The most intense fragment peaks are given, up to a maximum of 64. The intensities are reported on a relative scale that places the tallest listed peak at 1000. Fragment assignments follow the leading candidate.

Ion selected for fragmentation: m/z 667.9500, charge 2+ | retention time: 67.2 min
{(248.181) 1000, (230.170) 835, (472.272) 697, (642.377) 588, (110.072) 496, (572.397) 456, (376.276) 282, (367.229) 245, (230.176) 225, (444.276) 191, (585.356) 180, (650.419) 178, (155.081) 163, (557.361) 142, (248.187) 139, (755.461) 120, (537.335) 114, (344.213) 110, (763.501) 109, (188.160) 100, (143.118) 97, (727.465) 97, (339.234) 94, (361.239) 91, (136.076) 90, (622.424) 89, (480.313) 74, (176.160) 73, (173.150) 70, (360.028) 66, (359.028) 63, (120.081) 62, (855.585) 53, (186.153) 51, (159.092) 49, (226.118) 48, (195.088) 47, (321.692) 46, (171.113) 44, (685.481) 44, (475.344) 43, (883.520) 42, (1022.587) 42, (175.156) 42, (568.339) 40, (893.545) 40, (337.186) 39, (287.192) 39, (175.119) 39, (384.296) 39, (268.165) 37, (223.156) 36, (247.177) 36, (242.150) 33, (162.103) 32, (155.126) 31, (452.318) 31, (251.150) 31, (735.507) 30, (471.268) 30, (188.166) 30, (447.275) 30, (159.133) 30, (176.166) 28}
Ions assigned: 376.276 is y1 | 475.344 is y2 | 572.397 is y3 | 685.481 is y4 | 855.585 is y6 | 367.229 is b1 | 480.313 is b2 | 537.335 is b3 | 650.419 is b4 | 763.501 is b5 | 339.234 is a1 | 452.318 is a2 | 622.424 is a4 | 735.507 is a5 | 110.072 is immonium H | 230.170 is whole tag
Possible sequences:
- [TMT6plex]-HIGLIPVK[TMT6plex], probability 99%
Theoretical neutral mass: 1333.8851 Da; Share of listed intensity explained: 37%; Bond coverage: 7 of 7; Source protein: Harmonin (USH1C, Q9Y6N9); Residues: 166-173; Precursor neutral mass: 1333.885 Da; Stretches of unproven order: none

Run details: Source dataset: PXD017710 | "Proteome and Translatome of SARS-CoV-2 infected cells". Species: Homo sapiens. Conditions of this sample: run type: fraction series; material: cells; fraction: 8. The protein sample was treated with trypsin for digestion. Acquired on Q Exactive HF with HCD.